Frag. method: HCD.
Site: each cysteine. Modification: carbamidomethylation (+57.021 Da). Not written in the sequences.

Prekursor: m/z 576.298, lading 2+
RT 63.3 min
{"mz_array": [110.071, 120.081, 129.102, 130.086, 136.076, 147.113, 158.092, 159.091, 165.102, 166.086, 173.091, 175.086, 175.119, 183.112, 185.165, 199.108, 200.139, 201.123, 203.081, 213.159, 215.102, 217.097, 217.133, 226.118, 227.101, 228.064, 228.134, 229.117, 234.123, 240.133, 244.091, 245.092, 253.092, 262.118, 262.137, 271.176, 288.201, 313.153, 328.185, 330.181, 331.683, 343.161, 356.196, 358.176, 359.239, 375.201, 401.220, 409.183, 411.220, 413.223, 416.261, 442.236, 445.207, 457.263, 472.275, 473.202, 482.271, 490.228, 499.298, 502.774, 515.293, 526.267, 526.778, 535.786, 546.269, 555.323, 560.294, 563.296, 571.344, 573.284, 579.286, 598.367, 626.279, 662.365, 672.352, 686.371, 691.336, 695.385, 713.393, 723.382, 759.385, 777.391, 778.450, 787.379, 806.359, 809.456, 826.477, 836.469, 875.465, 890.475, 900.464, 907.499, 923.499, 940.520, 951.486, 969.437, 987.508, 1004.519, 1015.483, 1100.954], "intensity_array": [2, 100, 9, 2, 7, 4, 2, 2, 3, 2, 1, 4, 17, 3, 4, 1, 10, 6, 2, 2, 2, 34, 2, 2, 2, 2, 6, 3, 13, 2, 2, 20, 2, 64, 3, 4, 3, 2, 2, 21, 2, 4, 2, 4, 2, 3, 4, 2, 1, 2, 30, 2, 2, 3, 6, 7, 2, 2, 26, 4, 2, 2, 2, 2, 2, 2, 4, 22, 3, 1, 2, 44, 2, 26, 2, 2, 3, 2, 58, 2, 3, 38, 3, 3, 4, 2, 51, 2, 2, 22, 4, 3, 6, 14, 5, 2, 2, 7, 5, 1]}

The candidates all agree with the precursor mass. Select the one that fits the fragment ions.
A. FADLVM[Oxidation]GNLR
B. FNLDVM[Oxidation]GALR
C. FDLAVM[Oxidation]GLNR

Best fit: B
Looking at matched b and y ions, we get 3 for A, 13 for B and 2 for C.

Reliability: 99%
Assignments:
m/z 120.081: immonium F
m/z 158.092: y1-17
m/z 175.119: y1
m/z 200.139: int NL-28
m/z 201.123: int LD-28
m/z 215.102: int DV
m/z 228.134: int NL
m/z 229.117: int LD
m/z 234.123: a2
m/z 245.092: b2-17
m/z 262.118: b2
m/z 271.176: y2-17
m/z 288.201: y2
m/z 328.185: int LDV
m/z 331.683: y6^2
m/z 343.161: int NLD
m/z 358.176: b3-17
m/z 359.239: y3
m/z 375.201: b3
m/z 416.261: y4
m/z 473.202: b4-17
m/z 490.228: b4
m/z 499.298: y5-64
m/z 546.269: y5-17
m/z 563.296: y5
m/z 598.367: y6-64
m/z 662.365: y6
m/z 713.393: y7-64
m/z 759.385: y7-18
m/z 777.391: y7
m/z 826.477: y8-64
m/z 890.475: y8
m/z 940.520: y9-64
m/z 1004.519: y9